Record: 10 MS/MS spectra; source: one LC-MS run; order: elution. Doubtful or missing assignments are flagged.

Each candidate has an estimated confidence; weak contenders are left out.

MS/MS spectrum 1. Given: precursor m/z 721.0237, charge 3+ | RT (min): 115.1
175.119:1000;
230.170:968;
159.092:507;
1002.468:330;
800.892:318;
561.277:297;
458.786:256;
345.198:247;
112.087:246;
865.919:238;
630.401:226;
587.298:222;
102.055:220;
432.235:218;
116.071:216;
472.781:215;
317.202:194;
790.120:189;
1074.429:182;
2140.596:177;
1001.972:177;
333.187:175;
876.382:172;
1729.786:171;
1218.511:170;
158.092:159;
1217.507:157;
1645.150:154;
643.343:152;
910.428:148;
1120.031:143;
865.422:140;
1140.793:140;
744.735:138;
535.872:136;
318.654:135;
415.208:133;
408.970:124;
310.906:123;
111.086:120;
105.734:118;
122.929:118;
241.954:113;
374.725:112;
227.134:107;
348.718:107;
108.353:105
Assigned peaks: y1 175.12; y3 432.24; y4 561.28; y7 876.38; y10 1217.51; b1 345.20; b3 587.30; b4^2+ 472.78; b7^2+ 643.34; b10^2+ 800.89; b11^2+ 865.42; y1-NH3 158.09; y3-NH3 415.21; a1 317.20; imm. E 102.06; imm. R-NH3 112.09; imm. W 159.09; intact tag 230.17; b11^2+ isotope 865.92; y10 isotope 1218.51
Call: [TMT6plex]-N[Deamidated]QNK[TMT6plex]PEDEADEWAR, fairly high; [TMT6plex]-NQN[Deamidated]K[TMT6plex]PEDEADEWAR, very low
Cleavages seen: 7 of 13; Organism: Oryctolagus cuniculus; Neutral mass: 2160.049 Da; Residues whose order the peaks leave open: Q2-N3, P5-D7, E8-D10, W12-A13

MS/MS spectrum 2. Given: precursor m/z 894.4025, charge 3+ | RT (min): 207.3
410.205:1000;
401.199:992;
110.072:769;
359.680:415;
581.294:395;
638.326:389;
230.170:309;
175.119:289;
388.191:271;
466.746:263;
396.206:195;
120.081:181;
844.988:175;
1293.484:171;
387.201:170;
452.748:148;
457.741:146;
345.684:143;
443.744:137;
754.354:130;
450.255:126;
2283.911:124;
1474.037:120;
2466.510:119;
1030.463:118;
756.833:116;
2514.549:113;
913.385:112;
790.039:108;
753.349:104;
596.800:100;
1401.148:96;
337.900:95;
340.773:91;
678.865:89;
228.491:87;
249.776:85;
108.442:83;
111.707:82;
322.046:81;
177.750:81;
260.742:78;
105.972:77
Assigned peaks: y1 175.12; y5 638.33; y6 753.35; y10 1293.48; b2 450.26; b3 581.29; b4^2+ 359.68; b5^2+ 410.21; b6^2+ 466.75; b5-H2O^2+ 401.20; b6-H2O^2+ 457.74; imm. H 110.07; imm. F 120.08; intact tag 230.17
Call: [TMT6plex]-YGMHTLVIN[Deamidated]EC[Methylthio]DFEDTAQYR, fairly high
Cleavages seen: 9 of 19; Organism: Oryctolagus cuniculus; Neutral mass: 2680.186 Da; Residues whose order the peaks leave open: Y1-G2, V7-E10, C11-E14, T16-Y19

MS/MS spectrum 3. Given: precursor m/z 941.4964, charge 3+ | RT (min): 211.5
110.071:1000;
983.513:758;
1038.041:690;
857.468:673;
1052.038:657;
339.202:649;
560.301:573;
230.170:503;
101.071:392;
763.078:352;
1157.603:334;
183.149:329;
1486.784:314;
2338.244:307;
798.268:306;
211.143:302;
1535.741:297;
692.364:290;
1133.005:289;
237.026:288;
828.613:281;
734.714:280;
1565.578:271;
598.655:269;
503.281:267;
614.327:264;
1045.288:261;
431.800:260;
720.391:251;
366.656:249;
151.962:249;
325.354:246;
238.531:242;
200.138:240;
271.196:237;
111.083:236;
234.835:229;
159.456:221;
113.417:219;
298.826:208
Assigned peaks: y6 720.39; b2 503.28; b3 560.30; b6 857.47; b15^2+ 983.51; b16^2+ 1052.04; int. PLQ 339.20; imm. Q 101.07; imm. H 110.07; intact tag 230.17
Call: [TMT6plex]-WSGPLSLQEVEERPQHPLQVTY, low
Neutral mass: 2821.467 Da

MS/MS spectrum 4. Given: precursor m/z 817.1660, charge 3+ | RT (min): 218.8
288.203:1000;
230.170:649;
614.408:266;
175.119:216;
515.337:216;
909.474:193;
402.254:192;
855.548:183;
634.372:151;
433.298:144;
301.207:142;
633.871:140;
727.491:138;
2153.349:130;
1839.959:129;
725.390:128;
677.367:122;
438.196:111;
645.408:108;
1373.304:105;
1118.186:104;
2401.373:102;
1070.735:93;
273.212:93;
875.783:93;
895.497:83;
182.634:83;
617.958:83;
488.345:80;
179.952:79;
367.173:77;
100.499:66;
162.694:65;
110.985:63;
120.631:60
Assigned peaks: y1 175.12; y2 288.20; y6 725.39; y8 909.47; y9^2+ 633.87; b1 301.21; b2 402.25; b3 515.34; b4 614.41; b5 727.49; b6 855.55; a1 273.21; int. PPQD 438.20; intact tag 230.17; y9^2+ isotope 634.37
Call: [TMT6plex]-ATLVLQIVDK[TMT6plex]PSPPQDIR as its M+1 isotope, fairly high
Cleavages seen: 11 of 17; Organism: Oryctolagus cuniculus; Neutral mass: 2448.476 Da (M+1 peak); Residues whose order the peaks leave open: I7-D9, P11-S12, P13-D16

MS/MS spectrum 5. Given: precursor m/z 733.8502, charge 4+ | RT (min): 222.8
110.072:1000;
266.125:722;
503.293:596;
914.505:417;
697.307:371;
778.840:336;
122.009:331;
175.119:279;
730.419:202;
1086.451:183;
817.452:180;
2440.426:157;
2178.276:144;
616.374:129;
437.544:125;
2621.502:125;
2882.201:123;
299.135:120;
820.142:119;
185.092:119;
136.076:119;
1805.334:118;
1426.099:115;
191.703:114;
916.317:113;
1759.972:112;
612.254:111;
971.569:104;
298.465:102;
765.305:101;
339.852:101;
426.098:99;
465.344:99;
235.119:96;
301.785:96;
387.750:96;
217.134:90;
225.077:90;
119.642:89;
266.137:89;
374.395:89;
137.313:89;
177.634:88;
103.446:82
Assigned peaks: y1 175.12; y5 503.29; y6 616.37; y7 730.42; y8 817.45; y9 914.51; b3 266.13; b9 1086.45; b10^2+ 612.25; b12^2+ 697.31; b13^2+ 778.84; int. PS 185.09; int. HP 235.12; int. PSN 299.14; imm. H 110.07; imm. Y 136.08
Call: AGHPFM[Oxidation]WNEHLGYVLTC[Methylthio]PSNLGTGLR, low; AGHPFMW[Oxidation]NEHLGYVLTC[Methylthio]PSNLGTGLR, very low; AGHP[Oxidation]FMWNEHLGYVLTC[Methylthio]PSNLGTGLR, very low
Organism: Oryctolagus cuniculus; Neutral mass: 2931.372 Da

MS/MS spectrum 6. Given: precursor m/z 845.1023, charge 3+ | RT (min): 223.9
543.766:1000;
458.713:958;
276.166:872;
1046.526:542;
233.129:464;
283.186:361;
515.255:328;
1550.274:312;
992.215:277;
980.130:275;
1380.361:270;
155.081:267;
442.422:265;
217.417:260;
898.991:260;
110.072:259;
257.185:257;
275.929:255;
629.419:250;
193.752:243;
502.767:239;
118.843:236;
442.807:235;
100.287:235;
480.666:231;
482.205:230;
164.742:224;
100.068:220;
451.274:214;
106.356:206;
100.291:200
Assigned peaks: y2 276.17; y9 1046.53; b3^2+ 283.19; b6^2+ 458.71; b7^2+ 515.26; b8^2+ 543.77; imm. H 110.07
Call: [TMT6plex]-VVHC[Methylthio]SDLGLTSVPSNIPFDTR as its M+1 isotope, fairly high
Cleavages seen: 6 of 20; Organism: Oryctolagus cuniculus; Neutral mass: 2532.285 Da (M+1 peak); Residues whose order the peaks leave open: V1-H3, C4-D6, L9-V12, P13-D19, T20-R21

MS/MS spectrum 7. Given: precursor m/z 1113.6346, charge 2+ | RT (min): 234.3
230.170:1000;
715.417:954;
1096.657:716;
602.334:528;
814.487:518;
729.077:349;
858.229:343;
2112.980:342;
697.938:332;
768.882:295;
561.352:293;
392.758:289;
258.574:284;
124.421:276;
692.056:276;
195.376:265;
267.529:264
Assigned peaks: y4 561.35; y9 1096.66; b4 602.33; b5 715.42; b6 814.49; intact tag 230.17
Call: [TMT6plex]-DSAVLVWEPPIIDGGAK[TMT6plex] as its M+1 isotope, fairly high
Cleavages seen: 5 of 16; Organism: Oryctolagus cuniculus; Neutral mass: 2225.255 Da (M+1 peak); Residues whose order the peaks leave open: D1-V4, W7-E8, P9-D13, G14-K17

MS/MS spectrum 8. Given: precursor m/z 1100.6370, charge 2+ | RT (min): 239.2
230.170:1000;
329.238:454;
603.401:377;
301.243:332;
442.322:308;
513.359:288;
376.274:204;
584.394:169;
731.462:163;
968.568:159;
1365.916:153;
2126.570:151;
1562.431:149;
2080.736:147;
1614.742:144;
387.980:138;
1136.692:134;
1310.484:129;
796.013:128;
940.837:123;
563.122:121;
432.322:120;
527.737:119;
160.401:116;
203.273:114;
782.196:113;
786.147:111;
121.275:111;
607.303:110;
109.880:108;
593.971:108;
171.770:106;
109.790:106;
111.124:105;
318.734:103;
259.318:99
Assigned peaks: y1 376.27; y3 603.40; y6 968.57; b1 329.24; b2 442.32; b3 513.36; b4 584.39; b5 731.46; a1 301.24; intact tag 230.17
Call: [TMT6plex]-VLAAFSEGLNHLDNLK[TMT6plex] as its M+1 isotope, high
Cleavages seen: 8 of 15; Neutral mass: 2199.259 Da (M+1 peak); Residues whose order the peaks leave open: S6-N10, H11-D13, N14-L15

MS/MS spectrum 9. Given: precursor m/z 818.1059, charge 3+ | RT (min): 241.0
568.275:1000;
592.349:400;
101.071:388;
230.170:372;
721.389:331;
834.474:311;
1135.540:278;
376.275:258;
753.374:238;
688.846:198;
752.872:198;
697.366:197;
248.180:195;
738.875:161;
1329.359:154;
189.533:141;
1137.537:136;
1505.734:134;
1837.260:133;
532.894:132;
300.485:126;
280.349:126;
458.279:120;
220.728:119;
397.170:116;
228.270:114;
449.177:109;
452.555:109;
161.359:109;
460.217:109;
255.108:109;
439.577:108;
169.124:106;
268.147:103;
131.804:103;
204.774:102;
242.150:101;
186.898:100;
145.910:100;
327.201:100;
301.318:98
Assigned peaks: y1 376.28; y3 592.35; y4 721.39; y5 834.47; b8 1135.54; b8^2+ 568.28; b10^2+ 688.85; b11^2+ 752.87; imm. Q 101.07; intact tag 230.17; b11^2+ isotope 753.37
Call: [TMT6plex]-RLEAAC[Methylthio]TDLQQILESEK[TMT6plex] as its M+1 isotope, fairly high
Cleavages seen: 7 of 16; Neutral mass: 2451.296 Da (M+1 peak); Residues whose order the peaks leave open: R1-D8, L9-Q10, S15-E16

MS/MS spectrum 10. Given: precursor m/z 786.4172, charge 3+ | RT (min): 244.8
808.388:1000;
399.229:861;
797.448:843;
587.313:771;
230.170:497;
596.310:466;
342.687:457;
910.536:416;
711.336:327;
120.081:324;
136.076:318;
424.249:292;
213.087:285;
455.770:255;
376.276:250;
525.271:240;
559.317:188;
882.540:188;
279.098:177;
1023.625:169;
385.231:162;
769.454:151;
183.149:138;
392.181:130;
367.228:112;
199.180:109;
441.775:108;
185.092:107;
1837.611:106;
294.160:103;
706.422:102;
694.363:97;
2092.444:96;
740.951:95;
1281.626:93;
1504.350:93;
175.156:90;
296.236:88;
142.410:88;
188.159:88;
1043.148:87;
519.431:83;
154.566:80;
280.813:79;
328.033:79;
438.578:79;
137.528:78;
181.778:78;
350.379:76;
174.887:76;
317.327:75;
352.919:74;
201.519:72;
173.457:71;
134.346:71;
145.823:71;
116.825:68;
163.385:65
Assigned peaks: y1 376.28; y2 525.27; y3 596.31; y4 711.34; y5 808.39; b1 367.23; b2 424.25; b3 587.31; b3^2+ 294.16; b4^2+ 342.69; b5 797.45; b5^2+ 399.23; b6 910.54; b6^2+ 455.77; b7 1023.63; a3 559.32; a5 769.45; a6 882.54; int. PD-CO 185.09; int. PD 213.09; int. YD 279.10; int. IYD 392.18; imm. F 120.08; imm. Y 136.08; intact tag 230.17
Call: [TMT6plex]-HGYPLIIYDVFPDAC[Methylthio]K[TMT6plex] as its M+2 isotope, high
Cleavages seen: 12 of 15; Organism: Oryctolagus cuniculus; Neutral mass: 2356.230 Da (M+2 peak); Residues whose order the peaks leave open: Y8-F11

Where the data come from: Sample origin: Oryctolagus cuniculus. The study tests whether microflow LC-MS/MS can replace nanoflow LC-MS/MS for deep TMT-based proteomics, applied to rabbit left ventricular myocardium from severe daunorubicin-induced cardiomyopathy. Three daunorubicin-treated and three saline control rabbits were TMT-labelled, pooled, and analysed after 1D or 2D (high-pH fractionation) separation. Sample details: strain: New Zealand White; material: left ventricular myocardium; tmt channels: daunorubicin-treated and saline control, 3 animals each. The digesting enzyme was trypsin. These are HCD spectra acquired on Q Exactive.